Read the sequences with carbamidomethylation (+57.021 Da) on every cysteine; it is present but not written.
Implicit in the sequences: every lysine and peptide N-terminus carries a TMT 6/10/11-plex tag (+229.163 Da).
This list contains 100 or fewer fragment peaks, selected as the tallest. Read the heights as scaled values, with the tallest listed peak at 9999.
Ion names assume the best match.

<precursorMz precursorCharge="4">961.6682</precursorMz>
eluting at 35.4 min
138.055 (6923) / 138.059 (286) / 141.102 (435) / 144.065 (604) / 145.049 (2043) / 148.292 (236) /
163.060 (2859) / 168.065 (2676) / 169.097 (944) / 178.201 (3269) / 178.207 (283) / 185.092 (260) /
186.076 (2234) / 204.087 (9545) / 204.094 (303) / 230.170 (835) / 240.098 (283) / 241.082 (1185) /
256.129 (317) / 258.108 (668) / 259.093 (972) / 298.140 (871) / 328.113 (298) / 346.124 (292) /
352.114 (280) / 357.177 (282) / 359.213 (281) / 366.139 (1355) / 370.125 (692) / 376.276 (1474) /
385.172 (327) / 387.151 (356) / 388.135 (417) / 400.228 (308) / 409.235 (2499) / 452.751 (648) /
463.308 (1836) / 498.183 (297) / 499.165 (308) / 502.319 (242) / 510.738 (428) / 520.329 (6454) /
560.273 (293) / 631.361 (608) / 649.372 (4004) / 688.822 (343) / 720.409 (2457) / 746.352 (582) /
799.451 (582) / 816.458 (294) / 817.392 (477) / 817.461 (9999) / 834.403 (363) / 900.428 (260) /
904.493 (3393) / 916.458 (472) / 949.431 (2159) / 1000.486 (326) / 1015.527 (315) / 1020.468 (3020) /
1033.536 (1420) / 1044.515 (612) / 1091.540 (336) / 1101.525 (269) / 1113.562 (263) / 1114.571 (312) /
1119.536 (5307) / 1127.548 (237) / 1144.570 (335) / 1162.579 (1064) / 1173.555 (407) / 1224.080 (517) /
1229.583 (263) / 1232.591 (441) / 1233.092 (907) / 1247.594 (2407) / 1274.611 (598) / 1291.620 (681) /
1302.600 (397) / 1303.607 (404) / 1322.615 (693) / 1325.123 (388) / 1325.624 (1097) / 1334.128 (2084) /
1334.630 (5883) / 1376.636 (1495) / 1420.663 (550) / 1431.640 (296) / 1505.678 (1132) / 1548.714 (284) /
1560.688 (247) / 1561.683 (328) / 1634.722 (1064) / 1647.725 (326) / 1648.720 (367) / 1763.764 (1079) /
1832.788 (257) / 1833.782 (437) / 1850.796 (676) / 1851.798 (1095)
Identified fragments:
376.276 y1
463.308 y2
520.329 y3
649.372 y4
720.409 y5
817.461 y6
409.235 y6++
904.493 y7
452.751 y7++
1033.536 y8
1162.579 y9
1291.620 y10
1420.663 y11
1548.714 y12
359.213 b1
746.352 b5
817.392 b6
916.458 b7
1044.515 b8
1173.555 b9
1302.600 b10
1431.640 b11
1560.688 b12
1647.725 b13
502.319 y3-H2O
631.361 y4-H2O
799.451 y6-H2O
400.228 y6-H2O++
1015.527 y8-H2O
1144.570 y9-H2O
1274.611 a10
138.055 HexNAc fragment oxonium
144.065 HexNAc fragment oxonium
168.065 HexNAc-2H2O oxonium
186.076 HexNAc-H2O oxonium
204.087 HexNAc oxonium
366.139 HexHexNAc oxonium
1232.591 Y0++
1334.128 Y1++
141.102 int PA-CO
169.097 int PA
185.092 int SP
240.098 int QE-H2O
241.082 int EE-H2O
256.129 int SPA
258.108 int QE
259.093 int EE
298.140 int PAE
328.113 int EES-H2O
346.124 int EES
357.177 int VQE
370.125 int EEE-H2O
385.172 int ESPA
387.151 int QEE
388.135 int EEE
230.170 intact tag
1233.092 Y0++ isotope
1303.607 b10 isotope
1334.630 Y1++ isotope
1561.683 b12 isotope
1648.720 b13 isotope
Likeliest peptide: EN(HexNAc2Hex6)GTDAVQEEEESPAEGSK with an M+1 precursor
Assignment confidence: fairly confident, 90%
Modifications: an N-glycan of composition HexNAc2Hex6 on N2; Molecular formula: C147[13C]8H250N26[15N]2O83; Calculated monoisotopic mass: 3841.6412 Da; Protein's organism: Mus musculus

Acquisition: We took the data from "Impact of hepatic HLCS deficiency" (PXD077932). Species sampled: Mus musculus. Sample details: run type: fraction series; material: liver; genotype: Hlcs floxed; time: 24 h fasted; tmt mix: eGFP-injected control and iCre-injected Hlcs liver knockout; fraction: 23. The sample was digested using trypsin. Fragmentation by HCD; spectra measured on Orbitrap Fusion Lumos.